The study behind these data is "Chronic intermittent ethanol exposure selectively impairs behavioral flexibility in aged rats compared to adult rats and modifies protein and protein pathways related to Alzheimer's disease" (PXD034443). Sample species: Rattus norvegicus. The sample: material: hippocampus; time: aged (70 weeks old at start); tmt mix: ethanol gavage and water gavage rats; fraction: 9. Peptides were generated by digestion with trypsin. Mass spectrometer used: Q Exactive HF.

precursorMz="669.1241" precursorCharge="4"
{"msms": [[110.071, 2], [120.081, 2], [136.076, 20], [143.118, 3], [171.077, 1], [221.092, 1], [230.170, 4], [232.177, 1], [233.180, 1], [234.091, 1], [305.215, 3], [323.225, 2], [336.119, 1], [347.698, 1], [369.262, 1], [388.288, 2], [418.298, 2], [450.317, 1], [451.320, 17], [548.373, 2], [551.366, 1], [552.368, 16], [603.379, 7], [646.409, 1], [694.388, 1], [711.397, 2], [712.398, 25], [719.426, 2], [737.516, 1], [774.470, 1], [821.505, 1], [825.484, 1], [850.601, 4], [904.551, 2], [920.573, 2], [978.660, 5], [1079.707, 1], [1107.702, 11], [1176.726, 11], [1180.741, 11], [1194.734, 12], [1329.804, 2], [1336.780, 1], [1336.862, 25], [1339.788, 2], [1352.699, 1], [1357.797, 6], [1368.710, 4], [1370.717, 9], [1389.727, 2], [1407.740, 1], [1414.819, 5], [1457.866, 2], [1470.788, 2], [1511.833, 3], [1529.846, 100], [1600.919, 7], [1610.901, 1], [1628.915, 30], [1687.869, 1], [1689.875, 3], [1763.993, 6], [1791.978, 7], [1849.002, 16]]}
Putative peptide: [+304.2071]-K[+304.2071]IQESYGDVYGIC[+57.0215]TK[+304.2071]
Match confidence: confident, 99%
Molecular formula: C101[13C]21H196N22[15N]6O35S
Theoretical neutral mass: 2672.4665 Da
Share of listed intensity explained: 75%
Species: Rattus norvegicus
Order not fixed by the main ion series: none
Peak annotations: 136.076: Imm-Y, 221.092: internal-YG, 305.215: tag ion, 336.119: internal-YGD, 347.698: y(3)-H2O++, 369.262: b(1)++, 451.320: y(1), 552.368: y(2), 694.388: y(3)-H2O, 712.398: y(3), 737.516: b(1), 825.484: y(4), 850.601: b(2), 978.660: b(3), 1079.707: a(4), 1107.702: b(4), 1176.726: b(5)-H2O, 1194.734: b(5), 1329.804: a(6), 1339.788: b(6)-H2O, 1357.797: b(6), 1414.819: b(7), 1511.833: b(8)-H2O, 1529.846: b(8), 1600.919: a(9), 1610.901: b(9)-H2O, 1628.915: b(9), 1763.993: a(10), 1791.978: b(10), 1849.002: b(11)